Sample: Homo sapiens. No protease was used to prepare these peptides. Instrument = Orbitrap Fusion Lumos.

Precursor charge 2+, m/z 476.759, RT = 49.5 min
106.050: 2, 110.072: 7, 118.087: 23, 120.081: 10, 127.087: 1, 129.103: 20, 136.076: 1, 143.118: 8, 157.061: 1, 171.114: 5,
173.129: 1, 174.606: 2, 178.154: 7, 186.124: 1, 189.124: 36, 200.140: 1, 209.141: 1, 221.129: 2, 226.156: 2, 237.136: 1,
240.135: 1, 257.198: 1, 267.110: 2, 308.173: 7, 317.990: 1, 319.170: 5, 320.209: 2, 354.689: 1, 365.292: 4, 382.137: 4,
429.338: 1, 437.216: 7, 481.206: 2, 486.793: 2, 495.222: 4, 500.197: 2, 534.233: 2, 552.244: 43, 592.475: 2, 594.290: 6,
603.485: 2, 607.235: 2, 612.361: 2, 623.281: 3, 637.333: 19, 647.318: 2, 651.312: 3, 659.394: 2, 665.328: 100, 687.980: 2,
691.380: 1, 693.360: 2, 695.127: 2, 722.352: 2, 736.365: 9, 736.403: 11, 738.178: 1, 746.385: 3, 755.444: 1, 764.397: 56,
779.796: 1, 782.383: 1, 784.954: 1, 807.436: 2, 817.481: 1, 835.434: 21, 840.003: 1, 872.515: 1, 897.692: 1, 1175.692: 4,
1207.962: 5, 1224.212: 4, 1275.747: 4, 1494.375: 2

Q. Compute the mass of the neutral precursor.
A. 951.503 Da, where the mass equals 2 times (m/z − 1.00728).

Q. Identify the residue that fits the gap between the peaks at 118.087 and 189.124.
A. Gap of 71.037 observed, consistent with residue mass 71.037 for alanine (A).

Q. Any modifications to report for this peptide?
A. Modifications to report: none.

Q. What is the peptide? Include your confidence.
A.
1. AVHEDIVAV, 99%

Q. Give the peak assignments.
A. 665.328 -> b6 | 764.397 -> b7 | 552.244 -> b5 | 189.124 -> y2 | 118.087 -> y1 | 835.434 -> b8 | 637.333 -> a6 | 736.403 -> a7 | 143.118 -> a2 | 437.216 -> b4 | 110.072 -> imm H | 308.173 -> b3 | 171.114 -> b2 | 495.222 -> internal HEDI | 382.137 -> internal HED | 746.385 -> b7-H2O | 534.233 -> b5-H2O | 647.318 -> b6-H2O | 267.110 -> internal HE | 481.206 -> internal VHED | 807.436 -> a8 | 209.141 -> internal VH-CO | 237.136 -> internal VH